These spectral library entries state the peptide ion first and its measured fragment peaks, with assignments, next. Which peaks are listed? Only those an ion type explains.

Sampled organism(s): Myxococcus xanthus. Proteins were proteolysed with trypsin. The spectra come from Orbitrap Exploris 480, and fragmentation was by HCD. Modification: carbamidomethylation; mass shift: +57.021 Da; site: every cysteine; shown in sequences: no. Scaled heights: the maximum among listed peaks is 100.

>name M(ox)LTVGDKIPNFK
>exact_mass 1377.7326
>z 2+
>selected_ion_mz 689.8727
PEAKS
productMz 505.2764 height 100 assignment y4
productMz 918.5047 height 63 assignment y8
productMz 657.8735 height 63 assignment p-CH4SO²⁺
productMz 261.1266 height 55 assignment b2
productMz 1118.6226 height 45 assignment y10
productMz 344.1631 height 28 assignment b3-H2O
productMz 1017.5749 height 27 assignment y9
productMz 874.4709 height 27 assignment b8
productMz 680.8658 height 23 assignment p-H2O²⁺
productMz 559.8169 height 21 assignment y10²⁺
productMz 362.1736 height 21 assignment b3
productMz 443.2348 height 19 assignment b4-H2O
productMz 294.1806 height 16 assignment y2
productMz 746.4511 height 13 assignment y6
productMz 325.1862 height 12 assignment int IPN
productMz 953.5102 height 9 assignment b9-H2O
productMz 861.4761 height 9 assignment y7
P(correct): 0.99

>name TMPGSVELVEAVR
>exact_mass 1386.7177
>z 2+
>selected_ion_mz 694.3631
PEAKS
productMz 578.3227 height 100 assignment y11²⁺
productMz 1155.6387 height 41 assignment y11
productMz 815.4648 height 28 assignment y7
productMz 1058.5840 height 22 assignment y10
productMz 686.4258 height 15 assignment y6
productMz 573.3408 height 13 assignment y5
productMz 1001.5640 height 11 assignment y9
productMz 569.3185 height 10 assignment y11-H2O²⁺
productMz 474.2677 height 9 assignment y4
productMz 914.5375 height 9 assignment y8
productMz 470.2269 height 8 assignment int PGSVE
productMz 341.1839 height 7 assignment int PGSV
productMz 345.2261 height 5 assignment y3
productMz 583.3130 height 5 assignment int PGSVEL
productMz 644.3389 height 4 assignment y12²⁺ isotope
productMz 643.8380 height 2 assignment y12²⁺
P(correct): 0.99

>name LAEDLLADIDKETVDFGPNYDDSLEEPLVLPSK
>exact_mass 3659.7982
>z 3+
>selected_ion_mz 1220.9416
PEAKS
productMz 331.1976 height 100 assignment y3
productMz 444.2812 height 71 assignment y4
productMz 753.4869 height 32 assignment y7
productMz 1011.5805 height 26 assignment y9
productMz 1441.7472 height 24 assignment y13
productMz 1326.7104 height 20 assignment y12
productMz 1789.8933 height 20 assignment b16 isotope
productMz 1604.8120 height 17 assignment y14
productMz 1845.9150 height 17 assignment b17
productMz 1641.8281 height 17 assignment b15
productMz 1526.7938 height 16 assignment b14
productMz 882.5303 height 16 assignment y8
productMz 841.4295 height 16 assignment b8
productMz 542.2834 height 15 assignment b5
productMz 1788.8951 height 14 assignment b16
productMz 936.9692 height 14 assignment y17²⁺
productMz 908.4551 height 14 assignment y16²⁺
productMz 655.3660 height 13 assignment b6
productMz 429.1985 height 12 assignment b4
productMz 726.4025 height 11 assignment b7
productMz 1427.7314 height 10 assignment b13
productMz 1815.9260 height 9 assignment y16
productMz 310.2117 height 9 assignment int PLV
productMz 1503.7238 height 8 assignment y27²⁺
productMz 1211.6885 height 7 assignment y11
productMz 954.5051 height 7 assignment b9
productMz 1124.6655 height 7 assignment y10
productMz 1020.4957 height 6 assignment b19-NH3²⁺
productMz 514.2838 height 6 assignment a5
productMz 605.2205 height 6 assignment int PNYDD
P(correct): 0.99

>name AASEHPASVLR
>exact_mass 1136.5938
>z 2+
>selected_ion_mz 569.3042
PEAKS
productMz 642.3933 height 100 assignment y6
productMz 496.2144 height 21 assignment b5
productMz 390.2304 height 19 assignment y7²⁺
productMz 468.2214 height 19 assignment a5
productMz 779.4529 height 18 assignment y7
productMz 498.2667 height 15 assignment y9²⁺
productMz 560.2949 height 14 assignment p-H2O²⁺
productMz 533.7882 height 6 assignment y10²⁺
productMz 751.3433 height 5 assignment b8
productMz 354.1428 height 5 assignment int SEH
productMz 381.2279 height 5 assignment y7-H2O²⁺
productMz 995.5344 height 5 assignment y9
productMz 908.4921 height 4 assignment y8
productMz 267.1100 height 4 assignment int EH
productMz 545.3489 height 4 assignment y5
productMz 451.1978 height 4 assignment int SEHP
productMz 321.7001 height 4 assignment y6²⁺
productMz 454.7545 height 3 assignment y8²⁺
productMz 478.2065 height 3 assignment b5-H2O
productMz 474.3078 height 3 assignment y4
productMz 258.1460 height 3 assignment int ASV
productMz 832.4066 height 3 assignment b9-H2O
P(correct): 0.99